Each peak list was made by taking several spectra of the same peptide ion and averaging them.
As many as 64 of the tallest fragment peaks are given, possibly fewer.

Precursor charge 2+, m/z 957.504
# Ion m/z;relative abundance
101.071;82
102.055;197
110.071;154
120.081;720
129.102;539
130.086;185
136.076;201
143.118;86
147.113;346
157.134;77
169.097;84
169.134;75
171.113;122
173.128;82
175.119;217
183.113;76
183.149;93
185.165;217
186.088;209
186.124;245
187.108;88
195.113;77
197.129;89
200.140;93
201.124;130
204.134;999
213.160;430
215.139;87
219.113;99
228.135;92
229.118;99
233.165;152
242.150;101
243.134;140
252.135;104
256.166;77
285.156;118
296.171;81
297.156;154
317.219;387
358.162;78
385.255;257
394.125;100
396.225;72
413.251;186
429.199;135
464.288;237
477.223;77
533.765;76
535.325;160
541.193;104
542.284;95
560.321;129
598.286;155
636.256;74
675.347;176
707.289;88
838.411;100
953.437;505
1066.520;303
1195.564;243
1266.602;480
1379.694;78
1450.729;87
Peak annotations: {"y1": 147.113, "y2": 204.134, "y3": 317.219, "y4": 464.288, "y5": 535.325, "b2": 186.124, "b4": 413.251, "b5": 560.321, "b6": 675.347, "b7": 838.411, "b8": 953.437, "b8^2+": 477.223, "b9": 1066.520, "b9^2+": 533.765, "b10": 1195.564, "b10^2+": 598.286, "b11": 1266.602, "b12": 1379.694, "b13": 1450.729, "y1-H2O": 129.102, "y1-NH3": 130.086, "y2-NH3": 187.108, "b2-NH3": 169.097, "b3-H2O": 296.171, "b3-NH3": 297.156, "b4-NH3": 396.225, "a4": 385.255, "int IG-CO": 143.118, "int IG": 171.113, "int GQ": 186.088, "int QV-CO": 200.140, "int DL-CO": 201.124, "int LE-CO": 215.139, "int AF": 219.113, "int QV": 228.135, "int DL": 229.118, "int LE": 243.134, "int ALA": 256.166, "int GQV": 285.156, "int DLE": 358.162, "int DYD": 394.125, "int DLEA": 429.199, "int FDYD": 541.193, "immonium Q": 101.071, "immonium E": 102.055, "immonium F": 120.081, "immonium Y": 136.076}
Peptide: KGQVFDYDLEALAFIGK
Assignment confidence: 0.99
PTMs: none
Monoisotopic mass: 1912.9935 Da
Share of listed intensity explained: 81%
Protein match: 2-isopropylmalate synthase (leuA, P09151)
Residues: 367-383
Organism: Escherichia coli
Stretches of unproven order: K1-G2, Q3-V4

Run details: The sample is from Escherichia coli. The technique used to fragment the peptides was HCD.